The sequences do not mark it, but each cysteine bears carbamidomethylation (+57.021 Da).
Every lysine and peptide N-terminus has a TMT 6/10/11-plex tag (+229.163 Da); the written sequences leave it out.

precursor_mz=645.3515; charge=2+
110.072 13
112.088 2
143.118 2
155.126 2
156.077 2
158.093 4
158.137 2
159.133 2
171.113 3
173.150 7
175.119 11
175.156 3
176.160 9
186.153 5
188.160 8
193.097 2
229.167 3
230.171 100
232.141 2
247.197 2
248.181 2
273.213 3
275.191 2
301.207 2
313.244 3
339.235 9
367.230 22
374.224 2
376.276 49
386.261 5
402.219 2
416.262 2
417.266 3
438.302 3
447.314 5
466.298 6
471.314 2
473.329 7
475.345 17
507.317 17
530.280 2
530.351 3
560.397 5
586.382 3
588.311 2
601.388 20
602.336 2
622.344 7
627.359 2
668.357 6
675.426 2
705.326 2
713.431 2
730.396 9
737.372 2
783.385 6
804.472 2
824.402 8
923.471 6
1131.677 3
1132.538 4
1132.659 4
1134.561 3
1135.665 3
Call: HVSDDMK
Est. probability: 99%
PTMs: only the fixed ones; Monoisotopic mass: 1288.6851 Da; Error: +2.6 ppm; Cleavages seen: 6 of 6; Protein match: Adenylyl cyclase-associated protein 1 (Cap1, P40124); Position in protein: 272-278; Organism: Mus musculus; Observed mass: 1288.688 Da; Order not fixed by the main ion series: none
Assignments: imm(H) at 110.072, cleaved tag at 230.171, a1 at 339.235, b1 at 367.230, y1 at 376.276, a2 at 438.302, b2 at 466.298, y2 at 507.317, y3 at 622.344, b4 at 668.357, y4 at 737.372, b5 at 783.385, y5 at 824.402, y6 at 923.471

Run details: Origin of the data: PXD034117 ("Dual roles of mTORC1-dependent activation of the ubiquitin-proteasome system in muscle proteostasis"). Sample: Mus musculus. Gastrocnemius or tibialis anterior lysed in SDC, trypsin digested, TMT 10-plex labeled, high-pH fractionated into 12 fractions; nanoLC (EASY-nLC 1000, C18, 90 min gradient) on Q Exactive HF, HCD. Experimental condition: material: skeletal muscle. The peptides result from digestion with trypsin. Data acquired on Q Exactive HF.